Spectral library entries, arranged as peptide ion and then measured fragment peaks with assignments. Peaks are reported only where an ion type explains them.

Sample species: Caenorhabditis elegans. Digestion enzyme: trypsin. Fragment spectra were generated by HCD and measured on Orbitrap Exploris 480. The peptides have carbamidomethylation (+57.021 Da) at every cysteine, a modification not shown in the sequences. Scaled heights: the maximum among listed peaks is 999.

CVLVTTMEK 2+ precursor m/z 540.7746
129.1015	139	y1-H2O
130.0849	45	y1-NH3
133.0424	111	a1
147.1123	88	y1
232.1100	999	a2
258.1433	30	y2-H2O
260.1049	370	b2
373.1908	83	b3
407.1937	84	y3
508.2409	56	y4
531.7605	44	parent-H2O(2+)
609.2866	233	y5
708.3544	262	y6
821.4383	598	y7
920.4971	56	y8
Est. probability: 99%

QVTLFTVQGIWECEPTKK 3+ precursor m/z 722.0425
120.0800	368	imm. F
147.1122	193	y1
159.0908	432	imm. W
200.1382	999	a2
228.1341	531	b2
311.1719	244	b3-H2O
312.1529	389	b3-NH3
473.3066	497	y4
679.8273	207	y11-NH3(2+)
716.0336	244	parent-H2O(3+)
762.3830	272	y6
788.3978	400	y13(2+)
861.9316	334	y14(2+)
862.4382	452	y14(2+) isotope
891.4287	436	y7
956.5091	336	b9-H2O
968.9960	329	y16(2+)
1069.6060	287	b10-H2O
1077.4984	769	y8
1190.5914	256	y9
1247.5942	798	y10
1375.6500	366	y11
Est. probability: 99%

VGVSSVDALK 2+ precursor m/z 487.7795
129.1013	235	a2
130.0858	36	y1-NH3
147.1119	86	y1
157.0961	346	b2
159.1121	68	int VS-CO
169.0963	51	int VS-H2O
187.1067	73	int VS
226.1165	22	int GVS-H2O
244.1285	31	int GVS
256.1641	69	b3
260.1958	70	y2
286.1372	17	int VDA
325.1848	35	b4-H2O
331.2332	112	y3
343.1951	27	b4
373.1694	32	int SVDA
429.2333	29	y4-NH3
446.2588	77	y4
545.3290	80	y5
632.3582	260	y6
701.3776	50	y7-H2O
719.3895	999	y7
818.4582	235	y8
875.4774	798	y9
Est. probability: 99%